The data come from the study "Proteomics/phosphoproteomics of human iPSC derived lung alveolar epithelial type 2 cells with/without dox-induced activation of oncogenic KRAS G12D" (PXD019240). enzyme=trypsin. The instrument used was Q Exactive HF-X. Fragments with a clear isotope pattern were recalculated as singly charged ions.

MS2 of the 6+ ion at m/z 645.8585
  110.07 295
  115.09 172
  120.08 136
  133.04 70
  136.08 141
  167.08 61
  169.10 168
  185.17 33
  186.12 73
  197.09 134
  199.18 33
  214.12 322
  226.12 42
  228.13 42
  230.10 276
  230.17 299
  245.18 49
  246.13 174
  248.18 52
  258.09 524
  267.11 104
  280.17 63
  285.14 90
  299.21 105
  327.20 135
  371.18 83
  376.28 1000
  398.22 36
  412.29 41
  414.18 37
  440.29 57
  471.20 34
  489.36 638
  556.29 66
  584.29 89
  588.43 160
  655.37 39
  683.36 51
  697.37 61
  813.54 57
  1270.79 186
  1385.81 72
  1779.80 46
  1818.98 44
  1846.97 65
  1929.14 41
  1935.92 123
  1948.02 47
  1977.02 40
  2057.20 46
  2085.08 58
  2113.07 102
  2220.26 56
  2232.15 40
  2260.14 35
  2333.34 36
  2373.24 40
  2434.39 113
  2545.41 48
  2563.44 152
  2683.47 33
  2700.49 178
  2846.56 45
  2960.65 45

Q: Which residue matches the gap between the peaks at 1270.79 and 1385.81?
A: A residue mass of 115.03, that of aspartate (D), matches the observed gap of 115.02.

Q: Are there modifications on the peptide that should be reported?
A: Yes. On the peptide: carbamidomethylation on C4, a TMT 6/10/11-plex tag on K18 and a TMT 6/10/11-plex tag on K30.

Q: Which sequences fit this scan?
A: VNPC[Carbamidomethyl]IGGVILFHETLYQK[TMT6plex]ADDGRPFPQVIK[TMT6plex]
Confidence in the match: 0.99

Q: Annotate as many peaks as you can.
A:
110.07: immonium H
120.08: immonium F
133.04: immonium C(cam)
136.08: immonium Y
186.12: a2
197.09: b2-NH3
214.12: b2
226.12: int(PQ)
228.13: int(QV)
230.10: int(PC[Carbamidomethyl]-CO)
230.17: whole tag
245.18: y2++
258.09: int(PC[Carbamidomethyl])
267.11: int(HE)
285.14: int(FH)
327.20: int(IGGV)
371.18: int(PC[Carbamidomethyl]I)
376.28: y1
398.22: int(LFH)
414.18: int(FHE)
471.20: b4
489.36: y2
556.29: a5
584.29: b5
588.43: y3
813.54: y5
1270.79: y9
1385.81: y10
1929.14: y13
2057.20: y14
2220.26: y15
2333.34: y16
2434.39: y17
2545.41: y18-H2O
2563.44: y18
2683.47: y19-NH3
2700.49: y19
2960.65: y21

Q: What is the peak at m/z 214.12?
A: m/z 214.12 is identified as b2, representing the first 2 residues (VN), charge 1+.

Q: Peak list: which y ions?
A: y1, y2, y3, y5, y9, y10, y13, y14, y15, y16, y17, y18, y19 and y21.

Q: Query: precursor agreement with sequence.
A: A theoretical m/z of 645.8584 puts the error at +0.1 ppm.